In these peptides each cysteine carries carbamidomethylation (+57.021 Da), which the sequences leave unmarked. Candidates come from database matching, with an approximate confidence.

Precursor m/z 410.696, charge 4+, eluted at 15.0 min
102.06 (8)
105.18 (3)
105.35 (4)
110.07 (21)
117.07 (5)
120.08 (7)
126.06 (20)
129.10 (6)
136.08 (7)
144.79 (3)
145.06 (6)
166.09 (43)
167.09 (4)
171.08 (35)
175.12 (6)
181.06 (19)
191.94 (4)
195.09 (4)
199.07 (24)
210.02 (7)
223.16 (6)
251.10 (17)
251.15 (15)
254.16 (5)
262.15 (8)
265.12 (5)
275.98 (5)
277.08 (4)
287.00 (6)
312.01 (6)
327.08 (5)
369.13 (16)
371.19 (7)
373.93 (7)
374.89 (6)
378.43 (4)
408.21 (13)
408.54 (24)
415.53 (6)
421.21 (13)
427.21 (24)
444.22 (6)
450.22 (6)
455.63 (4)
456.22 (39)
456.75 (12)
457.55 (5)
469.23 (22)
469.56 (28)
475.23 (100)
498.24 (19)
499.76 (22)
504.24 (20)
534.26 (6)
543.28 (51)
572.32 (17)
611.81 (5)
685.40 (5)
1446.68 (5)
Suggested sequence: ESGSGHSSGLGHRESR - 99%
Chemical formula: C63H102N26O26 | Theoretical neutral mass: 1638.7459 Da | Bonds covered: 10 of 15 | Protein: Hornerin (HRNR, Q86YZ3) | Protein's organism: Homo sapiens | Measured neutral mass: 1638.755 Da | Order taken from the database: S8-L10, G11-E14
Interpreted peaks:
  175.12 y1
  262.15 y2
  371.19 y6(2+)
  499.76 y9(2+)
  543.28 y10(2+)
  611.81 y11(2+)
  408.21 y11(3+)
  427.21 y12(3+)
  456.22 y13(3+)
  475.23 y14(3+)
  504.24 y15(3+)
  378.43 y15(4+)
  534.26 y10-H2O(2+)
  199.07 b2-H2O
  102.06 a1
  117.07 internal SG-CO
  145.06 internal SG
  167.09 internal GH-CO
  195.09 internal GH
  110.07 immonium H

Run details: This one is from Homo sapiens. The sample: material: FFPE prostate tissue; extract: whole cell protein extract; method: super-SILAC spike-in, SAX fractionation, Q Exactive. Tandem mass spectra were obtained by HCD.